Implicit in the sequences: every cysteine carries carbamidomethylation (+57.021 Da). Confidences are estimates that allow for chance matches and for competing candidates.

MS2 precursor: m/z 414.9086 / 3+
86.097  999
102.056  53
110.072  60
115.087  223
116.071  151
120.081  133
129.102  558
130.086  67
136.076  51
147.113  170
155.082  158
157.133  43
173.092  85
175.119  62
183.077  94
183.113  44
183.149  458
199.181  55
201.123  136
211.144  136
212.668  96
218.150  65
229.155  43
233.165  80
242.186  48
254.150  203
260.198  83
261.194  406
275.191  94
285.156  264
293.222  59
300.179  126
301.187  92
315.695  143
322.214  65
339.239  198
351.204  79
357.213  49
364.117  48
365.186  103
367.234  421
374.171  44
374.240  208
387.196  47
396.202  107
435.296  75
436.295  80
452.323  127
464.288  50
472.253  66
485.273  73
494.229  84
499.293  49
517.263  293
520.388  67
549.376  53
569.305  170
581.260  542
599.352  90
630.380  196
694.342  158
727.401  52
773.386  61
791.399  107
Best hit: IKPIPLSEM(ox)AK (firm, 99%)
Molecular formula: C56H99N13O16S
Calculated mass: 1241.7053 Da
Precursor error: -1.1 ppm
Share of listed intensity explained: 48%
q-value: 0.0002
Measured neutral mass: 1241.704 Da
Order not fixed by the main ion series: I1-K2
Matched peaks: y(1) = 147.113, y(2) = 218.150, y(3) = 365.186, y(4) = 494.229, y(5) = 581.260, y(6) = 694.342, y(7) = 791.399, y(7)++ = 396.202, b(2) = 242.186, b(3) = 339.239, b(4) = 452.323, b(5) = 549.376, b(5)++ = 275.191, y(1)-H2O = 129.102, y(1)-NH3 = 130.086, y(2)-NH3 = 201.123, y(3)-CH4SO = 301.187, y(5)-CH4SO = 517.263, y(7)-CH4SO = 727.401, y(7)-H2O = 773.386, y(7)-H2O++ = 387.196, b(3)-NH3 = 322.214, b(4)-NH3 = 435.296, int. SEM(ox) = 364.117, int. KPIP = 436.295, imm(L/I) = 86.097, imm(E) = 102.056

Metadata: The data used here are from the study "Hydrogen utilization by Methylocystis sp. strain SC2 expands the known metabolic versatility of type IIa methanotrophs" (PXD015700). Origin (species): Methylocystis hydrogenophila. Conditions of this sample: strain: SC2; material: cells. Cleavage enzyme: trypsin. Which instrument? Q Exactive.